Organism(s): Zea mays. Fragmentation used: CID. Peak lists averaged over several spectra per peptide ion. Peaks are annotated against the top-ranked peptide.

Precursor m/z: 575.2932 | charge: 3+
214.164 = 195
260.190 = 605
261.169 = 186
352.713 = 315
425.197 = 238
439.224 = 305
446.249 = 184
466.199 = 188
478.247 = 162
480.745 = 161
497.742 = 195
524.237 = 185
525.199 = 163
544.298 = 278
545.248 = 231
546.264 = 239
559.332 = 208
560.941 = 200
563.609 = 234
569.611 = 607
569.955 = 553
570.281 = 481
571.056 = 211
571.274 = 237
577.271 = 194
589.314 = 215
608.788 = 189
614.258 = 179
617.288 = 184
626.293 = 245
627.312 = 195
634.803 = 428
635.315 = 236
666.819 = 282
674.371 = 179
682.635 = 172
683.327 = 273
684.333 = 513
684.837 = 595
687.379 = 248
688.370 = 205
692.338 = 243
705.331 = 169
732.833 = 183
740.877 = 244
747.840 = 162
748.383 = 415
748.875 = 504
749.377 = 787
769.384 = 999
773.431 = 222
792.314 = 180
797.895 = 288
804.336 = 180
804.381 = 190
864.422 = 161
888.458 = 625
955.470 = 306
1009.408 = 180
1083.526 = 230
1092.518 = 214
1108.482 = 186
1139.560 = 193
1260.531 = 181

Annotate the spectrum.
260.190 [y2 +LK], 446.249 [y4 +AD], 559.332 [y5 +I], 674.371 [y6 +D], 773.431 [y7 +V], 888.458 [y8 +D], 1139.560 [y11 +GGH], 570.281 [y11(2+)], 634.803 [y12(2+) +E], 684.333 [y13(2+) +V], 740.877 [y14(2+) +L], 769.384 [y15(2+) +G], 732.833 [b14(2+)], 626.293 [y12-NH3(2+)], 569.611 [parent-NH3(3+)], 569.955 [parent-NH3(3+) isotope], 635.315 [y12(2+) isotope], 684.837 [y13(2+) isotope]

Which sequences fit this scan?
WGLVEGGHDVDIADLK
ID confidence: high

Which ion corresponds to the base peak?
m/z: 769.384 | Ion: y15(2+) | Description: the last 15 residues (GLVEGGHDVDIADLK), charge 2+

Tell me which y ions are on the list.
y2, y4, y5, y6, y7, y8, y11, y12, y13, y14 and y15.

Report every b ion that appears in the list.
b14.

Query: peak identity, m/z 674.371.
m/z 674.371, ion y6, the last 6 residues (DIADLK), charge 1+.